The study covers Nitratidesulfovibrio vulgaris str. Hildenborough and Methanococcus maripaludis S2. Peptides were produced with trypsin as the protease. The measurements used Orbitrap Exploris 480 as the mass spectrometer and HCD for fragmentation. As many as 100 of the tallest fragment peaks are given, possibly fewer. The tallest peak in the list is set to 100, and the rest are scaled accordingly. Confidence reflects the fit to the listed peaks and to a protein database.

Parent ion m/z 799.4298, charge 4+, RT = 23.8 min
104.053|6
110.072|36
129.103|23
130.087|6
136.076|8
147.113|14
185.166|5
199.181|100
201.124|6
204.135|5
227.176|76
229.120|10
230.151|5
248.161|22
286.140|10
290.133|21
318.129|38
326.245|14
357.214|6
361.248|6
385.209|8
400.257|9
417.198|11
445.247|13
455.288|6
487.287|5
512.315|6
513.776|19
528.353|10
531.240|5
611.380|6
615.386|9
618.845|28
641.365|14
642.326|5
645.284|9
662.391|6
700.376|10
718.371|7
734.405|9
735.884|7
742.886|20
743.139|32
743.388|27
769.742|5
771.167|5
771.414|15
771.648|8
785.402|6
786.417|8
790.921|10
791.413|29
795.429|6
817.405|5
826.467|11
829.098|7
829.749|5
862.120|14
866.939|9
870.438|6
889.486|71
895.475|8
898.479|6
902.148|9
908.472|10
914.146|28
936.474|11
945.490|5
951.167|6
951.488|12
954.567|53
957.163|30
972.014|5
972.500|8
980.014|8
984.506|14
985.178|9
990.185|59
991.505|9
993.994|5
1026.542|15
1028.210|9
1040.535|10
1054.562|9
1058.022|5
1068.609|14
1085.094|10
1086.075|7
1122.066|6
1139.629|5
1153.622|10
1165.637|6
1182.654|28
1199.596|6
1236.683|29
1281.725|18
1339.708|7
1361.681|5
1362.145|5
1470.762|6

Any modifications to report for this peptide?
No modifications to list.

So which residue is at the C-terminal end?
K (lysine).

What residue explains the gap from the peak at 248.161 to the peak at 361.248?
The distance between the peaks is 113.087, which fits the residue mass of leucine or isoleucine (L/I), 113.084.

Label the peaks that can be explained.
- Imm-M, 104.05
- Imm-H, 110.07
- y1-H2O, 129.10
- y1-NH3, 130.09
- Imm-Y, 136.08
- y1, 147.11
- a2, 199.18
- internal VE-CO, 201.12
- b2, 227.18
- internal VE, 229.12
- y2-H2O, 230.15
- y2, 248.16
- internal VEG, 286.14
- b3, 326.25
- y3, 361.25
- internal VEGV, 385.21
- y8++, 445.25
- b4, 455.29
- b5, 512.32
- y9++, 513.78
- b6, 611.38
- y11++, 618.85
- b12++, 662.39
- y12++, 700.38
- y13++, 735.88
- y27++++, 742.89
- y27++++ iso1, 743.14
- y27++++ iso2, 743.39
- y14++, 786.42
- y22+++, 829.10
- y23+++, 862.12
- y8, 889.49
- b17++, 898.48
- y25+++, 914.15
- y17++, 936.47
- b26+++, 945.49
- y26+++, 957.16
- b18++, 980.01
- y27+++, 990.19
- y18++, 993.99
- y9, 1026.54
- y19++, 1058.02
- b20++, 1085.09
- y20++, 1122.07
- y10, 1139.63
- b21++, 1153.62
- y11, 1236.68
- y13, 1470.76

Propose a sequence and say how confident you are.
IIVEGVVNKKQDGNETAYPIHPSNVMITK
Confidence: near certain, 99%
Alternatives: none close
Further peaks fit a co-eluting peptide: MWVNNPELSPVGKK (2+), giving b2 318.13, b3 417.20, y5 528.35, b4 531.24, y6 615.39, b5 645.28, y9 954.57, y10 1068.61, y11 1182.65, y12 1281.73